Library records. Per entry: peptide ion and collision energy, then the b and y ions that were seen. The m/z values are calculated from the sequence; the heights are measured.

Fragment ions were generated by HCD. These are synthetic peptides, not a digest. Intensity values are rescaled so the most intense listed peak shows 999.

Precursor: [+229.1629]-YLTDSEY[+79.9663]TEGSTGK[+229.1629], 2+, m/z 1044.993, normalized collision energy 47
376.276[260] "y1"
393.234[999] "b1"
433.297[300] "y2"
506.318[310] "b2"
534.345[150] "y3"
607.365[100] "b3"
621.377[80] "y4"
678.398[150] "y5"
722.392[400] "b4"
807.441[50] "y6"
809.424[60] "b5"
938.467[80] "b6"

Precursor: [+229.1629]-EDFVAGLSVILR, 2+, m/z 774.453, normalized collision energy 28
175.119[450] "y1"
288.203[60] "y2"
359.213[230] "b1"
474.240[999] "b2"
587.388[70] "y5"
621.308[130] "b3"
720.377[230] "b4"
757.493[180] "y7"
791.414[190] "b5"
828.530[200] "y8"
848.435[60] "b6"
927.599[140] "y9"
961.519[80] "b7"
1074.667[490] "y10"
1147.620[60] "b9"
1189.694[100] "y11"
1373.788[60] "b11"

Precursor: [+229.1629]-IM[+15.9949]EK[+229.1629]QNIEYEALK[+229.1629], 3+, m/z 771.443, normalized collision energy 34
343.254[454] "b1"
376.276[999] "y1"
489.360[454] "y2"
552.828[91] "b5^2"
560.397[636] "y3"
609.849[363] "b6^2"
666.391[182] "b7^2"
689.440[454] "y4"
730.913[636] "b8^2"
812.444[182] "b9^2"
847.498[272] "y10^2"
852.503[636] "y5"
876.966[272] "b10^2"
912.019[182] "y11^2"
912.484[182] "b11^2"
981.545[454] "y6"
1094.630[91] "y7"
1208.672[91] "y8"

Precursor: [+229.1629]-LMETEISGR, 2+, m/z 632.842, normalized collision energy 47
175.119[979] "y1"
232.140[260] "y2"
319.172[240] "y3"
343.254[999] "b1"
432.257[390] "y4"
474.295[470] "b2"
561.299[100] "y5"
603.337[669] "b3"
662.347[200] "y6"
704.385[380] "b4"
791.389[70] "y7"
833.428[370] "b5"
922.430[240] "y8"

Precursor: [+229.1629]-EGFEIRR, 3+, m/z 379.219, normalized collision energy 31
166.114[20] "y2^2"
175.119[340] "y1"
222.656[999] "y3^2"
287.177[20] "y4^2"
331.220[50] "y2"
359.213[100] "b1"
360.711[20] "y5^2"
389.222[200] "y6^2"
416.234[400] "b2"
444.304[30] "y3"
481.269[90] "b6^2"
563.303[290] "b3"
573.347[10] "y4"
692.345[360] "b4"
777.437[30] "y6"
805.429[30] "b5"

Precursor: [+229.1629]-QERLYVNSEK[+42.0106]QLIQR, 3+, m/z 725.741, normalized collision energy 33
175.119[999] "y1"
303.178[320] "y2"
322.190[330] "b3^2"
358.229[130] "b1"
378.732[90] "b4^2"
414.259[80] "y6^2"
416.262[300] "y3"
460.264[200] "b5^2"
487.271[180] "b2"
509.798[180] "b6^2"
522.296[30] "y8^2"
529.346[260] "y4"
566.819[240] "b7^2"
610.335[130] "b8^2"
657.404[360] "y5"
674.857[450] "b9^2"
759.909[350] "b10^2"
823.939[619] "b11^2"
827.510[370] "y6"
844.976[60] "y13^2"
880.481[340] "b12^2"
909.497[40] "y14^2"
919.520[40] "b5"
937.023[100] "b13^2"
956.552[110] "y7"
1001.052[130] "b14^2"
1018.588[60] "b6"
1043.584[150] "y8"
1157.627[170] "y9"
1256.696[50] "y10"
1348.706[50] "b9"

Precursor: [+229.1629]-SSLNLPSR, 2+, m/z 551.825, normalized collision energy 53
175.119[729] "y1"
262.151[50] "y2"
317.202[320] "b1"
359.204[270] "y3"
404.234[999] "b2"
472.288[70] "y4"
517.318[559] "b3"
586.331[150] "y5"
631.361[639] "b4"
699.415[40] "y6"
744.445[20] "b5"
786.447[20] "y7"

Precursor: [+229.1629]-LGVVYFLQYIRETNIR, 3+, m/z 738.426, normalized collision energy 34
175.119[999] "y1"
288.203[116] "y2"
343.254[547] "b1"
394.722[42] "y6^2"
400.276[137] "b2"
402.246[53] "y3"
451.264[53] "y7^2"
499.344[315] "b3"
503.294[294] "y4"
532.796[74] "y8^2"
596.825[42] "y9^2"
598.413[558] "b4"
632.336[210] "y5"
653.367[42] "y10^2"
726.902[84] "y11^2"
761.476[683] "b5"
791.471[137] "b11^2"
808.433[147] "y12^2"
855.993[168] "b12^2"
857.967[221] "y13^2"
906.516[116] "b13^2"
907.502[84] "y14^2"
908.544[463] "b6"
936.012[704] "y15^2"
963.538[484] "b14^2"
1020.080[284] "b15^2"
1021.628[168] "b7"
1149.687[84] "b8"